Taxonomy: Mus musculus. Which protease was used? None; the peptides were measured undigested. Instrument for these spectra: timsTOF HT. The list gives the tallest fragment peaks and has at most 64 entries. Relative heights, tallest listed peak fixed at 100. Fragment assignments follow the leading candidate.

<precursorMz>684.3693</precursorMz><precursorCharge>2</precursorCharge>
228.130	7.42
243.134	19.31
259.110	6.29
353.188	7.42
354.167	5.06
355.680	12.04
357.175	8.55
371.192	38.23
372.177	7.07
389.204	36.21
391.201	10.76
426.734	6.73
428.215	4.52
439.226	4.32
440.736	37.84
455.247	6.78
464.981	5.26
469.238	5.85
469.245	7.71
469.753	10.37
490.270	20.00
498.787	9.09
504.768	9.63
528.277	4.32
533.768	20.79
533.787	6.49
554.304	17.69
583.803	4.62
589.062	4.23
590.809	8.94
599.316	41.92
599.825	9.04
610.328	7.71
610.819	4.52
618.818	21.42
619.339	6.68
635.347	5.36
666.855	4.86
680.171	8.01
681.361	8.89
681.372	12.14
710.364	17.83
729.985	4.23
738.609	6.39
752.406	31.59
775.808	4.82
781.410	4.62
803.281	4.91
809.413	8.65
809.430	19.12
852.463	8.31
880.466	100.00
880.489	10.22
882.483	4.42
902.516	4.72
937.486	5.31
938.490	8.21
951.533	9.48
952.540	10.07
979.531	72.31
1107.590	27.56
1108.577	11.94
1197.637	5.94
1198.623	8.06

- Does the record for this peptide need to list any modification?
  No, there is none to report.

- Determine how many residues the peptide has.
  14 residues long.

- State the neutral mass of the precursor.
  1366.724 Da, calculated as (m/z − 1.00728) × 2.

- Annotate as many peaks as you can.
  y3 +QEL	389.204
y12	1197.637
y12++	599.316
b6	610.328
b7 +A	681.372
b8 +A	752.406
b9 +G	809.430
b10 +A	880.466
b10++	440.736
b11 +V	979.531
b11++	490.270
b12 +Q	1107.590
b12++	554.304
b13++ +E	618.818
y2-H2O	243.134
y3-H2O	371.192
y3-NH3	372.177
y12-NH3++	590.809
a11	951.533
int. VQE	357.175
int. AVQE	428.215
a11 M+1	952.540

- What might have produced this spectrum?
  AVPRGEAAGAVQEL (0.99)

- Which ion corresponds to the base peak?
  m/z 880.466 corresponds to b10, i.e. the first 10 residues (AVPRGEAAGA), charge 1+.

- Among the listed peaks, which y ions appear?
  y3 and y12.

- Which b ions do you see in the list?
  b6, b7, b8, b9, b10, b11, b12 and b13.

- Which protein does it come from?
  ProSAAS (Pcsk1n, Q9QXV0), residues 62 to 75.